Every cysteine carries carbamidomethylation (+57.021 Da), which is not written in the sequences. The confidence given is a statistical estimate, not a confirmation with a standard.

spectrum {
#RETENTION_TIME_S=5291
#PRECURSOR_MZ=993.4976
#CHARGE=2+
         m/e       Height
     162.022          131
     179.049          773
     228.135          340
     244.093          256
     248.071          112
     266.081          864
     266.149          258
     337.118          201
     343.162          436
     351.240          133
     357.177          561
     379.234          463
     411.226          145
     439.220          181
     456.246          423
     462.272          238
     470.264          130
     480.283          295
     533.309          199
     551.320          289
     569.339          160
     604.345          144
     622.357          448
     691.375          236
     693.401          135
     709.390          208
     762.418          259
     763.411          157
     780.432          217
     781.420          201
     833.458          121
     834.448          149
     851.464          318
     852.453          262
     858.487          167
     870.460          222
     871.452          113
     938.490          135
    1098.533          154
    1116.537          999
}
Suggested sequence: LNEVLTEAPPALTAASAASC (high, 90%)
Chemical formula: C84H140N22O31S
Calculated monoisotopic mass: 1984.9776 Da
Mass error: +1.6 ppm
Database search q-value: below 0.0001
Protein match: Importin-beta N-terminal domain-containing protein (BN1205_063990, V4ZJA7)
Protein positions: 1076-1095
Protein's organism: Toxoplasma gondii
Measured neutral mass: 1984.981 Da
Order not shown by the fragments: L1-N2, L5-A8, P9-A17
Peak identities: 179.049 (y1+); 228.135 (b2+); 244.093 (int(NE)); 248.071 (y2-H2O+); 266.081 (y2+); 266.149 (int(APP)); 337.118 (y3+); 343.162 (int(NEV)); 357.177 (b3+); 379.234 (int(PPAL)); 439.220 (b4-NH3+); 456.246 (b4+); 480.283 (int(PPALT)); 551.320 (b5-H2O+); 852.453 (b8-H2O+); 870.460 (b8+); 1098.533 (y12-H2O+); 1116.537 (y12+)

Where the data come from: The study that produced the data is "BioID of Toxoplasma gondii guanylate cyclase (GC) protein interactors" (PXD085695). The sample is from Toxoplasma gondii RH. Experimental condition: strain: RH; material: tachyzoites (purified from human foreskin fibroblasts); treatment: biotin 160 µM; time: 18 h; medium: D10 medium on human foreskin fibroblasts; extract: streptavidin pull-down of biotinylated proteins, on-bead trypsin digest. The peptides result from digestion with trypsin. Instrument: Q Exactive.